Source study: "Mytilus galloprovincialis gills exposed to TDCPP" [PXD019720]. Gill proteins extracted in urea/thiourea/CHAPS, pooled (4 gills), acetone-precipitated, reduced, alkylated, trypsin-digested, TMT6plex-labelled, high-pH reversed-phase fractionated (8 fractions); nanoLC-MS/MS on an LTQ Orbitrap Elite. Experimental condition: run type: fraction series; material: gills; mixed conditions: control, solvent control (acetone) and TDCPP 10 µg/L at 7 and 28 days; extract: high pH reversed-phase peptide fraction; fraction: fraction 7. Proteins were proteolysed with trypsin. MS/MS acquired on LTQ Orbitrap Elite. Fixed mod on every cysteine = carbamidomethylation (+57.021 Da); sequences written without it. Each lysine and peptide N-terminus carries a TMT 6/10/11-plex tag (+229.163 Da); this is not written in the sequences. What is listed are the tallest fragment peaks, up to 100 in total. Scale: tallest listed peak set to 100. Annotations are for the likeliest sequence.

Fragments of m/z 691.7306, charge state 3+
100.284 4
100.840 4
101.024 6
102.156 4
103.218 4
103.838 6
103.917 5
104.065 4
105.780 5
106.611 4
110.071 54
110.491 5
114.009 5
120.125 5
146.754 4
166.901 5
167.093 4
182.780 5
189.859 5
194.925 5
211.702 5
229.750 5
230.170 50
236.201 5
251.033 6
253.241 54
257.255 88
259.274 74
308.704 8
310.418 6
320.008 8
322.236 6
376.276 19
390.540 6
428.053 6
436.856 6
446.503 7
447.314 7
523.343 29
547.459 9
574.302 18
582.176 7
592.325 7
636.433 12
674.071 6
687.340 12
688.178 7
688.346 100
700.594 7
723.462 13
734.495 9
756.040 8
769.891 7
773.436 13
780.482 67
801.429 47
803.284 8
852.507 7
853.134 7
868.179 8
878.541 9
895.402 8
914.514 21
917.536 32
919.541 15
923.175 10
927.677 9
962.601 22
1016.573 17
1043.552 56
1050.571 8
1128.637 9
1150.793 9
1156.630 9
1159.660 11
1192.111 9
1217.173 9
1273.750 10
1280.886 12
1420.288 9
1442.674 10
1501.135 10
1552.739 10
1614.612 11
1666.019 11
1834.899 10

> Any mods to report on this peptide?
None to report.

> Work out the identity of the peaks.
Imm-H 110.071, intact tag 230.170, y1 376.276, y2 523.343, b4 574.302, y3 636.433, b5 688.346, y4 723.462, a6 773.436, y5 780.482, b6 801.429, b7 914.514, y6 917.536, b8 1043.552, a9 1128.637, b9 1156.630, y8 1159.660

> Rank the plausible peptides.
1) AGSENILELHGSLFK (99%)

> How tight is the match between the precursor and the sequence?
Calculated m/z 691.7297 implies an error of +1.3 ppm.

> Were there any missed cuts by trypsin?
No missed sites.